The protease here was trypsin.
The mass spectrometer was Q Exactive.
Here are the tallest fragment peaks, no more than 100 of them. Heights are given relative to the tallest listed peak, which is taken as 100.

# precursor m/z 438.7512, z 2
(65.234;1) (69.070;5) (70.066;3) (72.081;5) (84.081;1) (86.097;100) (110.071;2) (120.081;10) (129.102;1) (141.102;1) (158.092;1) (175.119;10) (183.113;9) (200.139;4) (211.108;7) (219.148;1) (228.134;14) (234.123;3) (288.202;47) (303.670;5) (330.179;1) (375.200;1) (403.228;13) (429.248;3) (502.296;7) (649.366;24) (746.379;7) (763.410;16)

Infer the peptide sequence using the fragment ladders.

Precursor neutral mass is 875.488 Da (m/z 438.7512, charge state 2+).

y ions: C-terminus first, starting mass water plus a proton (19.018):
y1 175.119: +156.101 = R
y2 288.202: +113.083 = L/I
y3 403.228: +115.026 = D
y4 502.296: +99.068 = V
y5 649.366: +147.070 = F
y6 763.410: +114.044 = N
Subtract the last y ion from the whole peptide (MH+): 113.09 = L/I

b series (read from the N-terminus; start 1.007, a proton):
b2 228.134: +227.127 = a gap that could be A + R, or L/I + N, or Q + V
b3 375.200: +147.066 = F

It matches INFVDLR, which is 875.487 Da by calculation. Caveat: nothing in these steps tells L from I.

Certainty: 0.99
Fragment assignments:
175.119  y1
288.202  y2
403.228  y3
502.296  y4
649.366  y5
763.410  y6
228.134  b2
375.200  b3
158.092  y1-NH3
746.379  y6-NH3
211.108  b2-NH3
200.139  a2
72.081  Imm-V
86.097  Imm-L/I
120.081  Imm-F